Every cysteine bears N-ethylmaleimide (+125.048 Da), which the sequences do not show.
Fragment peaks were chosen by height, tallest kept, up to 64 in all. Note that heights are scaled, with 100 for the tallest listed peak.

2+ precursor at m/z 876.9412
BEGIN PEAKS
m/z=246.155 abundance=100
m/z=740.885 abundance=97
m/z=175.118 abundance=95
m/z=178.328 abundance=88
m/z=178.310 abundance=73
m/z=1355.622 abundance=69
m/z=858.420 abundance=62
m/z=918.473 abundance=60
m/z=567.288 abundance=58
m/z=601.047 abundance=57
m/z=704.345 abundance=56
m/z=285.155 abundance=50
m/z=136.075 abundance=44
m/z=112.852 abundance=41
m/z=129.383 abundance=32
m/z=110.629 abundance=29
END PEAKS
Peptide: GLNLADGGHLTHGAYTR
Estimated probability: 0.90
PTMs: none
Formula: C75H117N25O24
Cleavages seen: 6 of 16
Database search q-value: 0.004
Taxon: Rhodotorula toruloides
Observed mass: 1751.868 Da
Termini: one end was not made by the enzyme
Order not shown by the fragments: G1-N3, A5-H9, L10-T11, G13-T16
Fragment matches:
- immonium Y, 136.08
- y1, 175.12
- b3, 285.16
- y5, 567.29
- y6, 704.35
- y8, 918.47
- y13, 1355.62

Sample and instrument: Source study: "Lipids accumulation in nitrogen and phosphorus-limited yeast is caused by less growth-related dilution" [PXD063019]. Species listed for the study: Yarrowia lipolytica and Rhodotorula toruloides. Sample conditions: strain: IFO0880; material: cells; method: label-free data-dependent acquisition, Orbitrap Fusion Lumos. Peptides were produced with trypsin as the protease. The peptide ions were fragmented by HCD.